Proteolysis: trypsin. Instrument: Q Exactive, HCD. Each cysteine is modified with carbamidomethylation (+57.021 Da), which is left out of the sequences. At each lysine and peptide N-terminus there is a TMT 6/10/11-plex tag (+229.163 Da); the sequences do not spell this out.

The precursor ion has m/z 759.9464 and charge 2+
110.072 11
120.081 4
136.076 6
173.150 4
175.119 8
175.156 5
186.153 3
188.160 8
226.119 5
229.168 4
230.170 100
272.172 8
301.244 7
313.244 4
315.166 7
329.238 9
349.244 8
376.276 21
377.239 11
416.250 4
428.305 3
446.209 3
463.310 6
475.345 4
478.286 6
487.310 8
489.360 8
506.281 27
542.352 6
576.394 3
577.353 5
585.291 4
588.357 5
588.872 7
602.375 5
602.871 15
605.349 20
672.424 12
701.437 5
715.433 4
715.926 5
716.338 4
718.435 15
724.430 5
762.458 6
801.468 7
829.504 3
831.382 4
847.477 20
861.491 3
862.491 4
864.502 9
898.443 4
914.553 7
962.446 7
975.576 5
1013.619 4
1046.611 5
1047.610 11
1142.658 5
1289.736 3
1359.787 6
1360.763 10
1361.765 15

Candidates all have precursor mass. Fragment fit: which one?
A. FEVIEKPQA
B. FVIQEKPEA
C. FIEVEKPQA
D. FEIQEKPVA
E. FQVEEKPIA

A
Matched ions (b and y): 13 for A, 4 for B, 9 for C, 5 for D and 3 for E.

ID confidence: 0.90
Annotation:
120.081,imm(F)
230.170,tag ion
315.166,y_3
349.244,a_1
377.239,b_1
478.286,a_2
506.281,b_2
577.353,a_3
602.871,b_6²⁺
605.349,b_3
672.424,y_4
715.433,b_8²⁺
718.435,b_4
801.468,y_5
847.477,b_5
914.553,y_6
1013.619,y_7
1142.658,y_8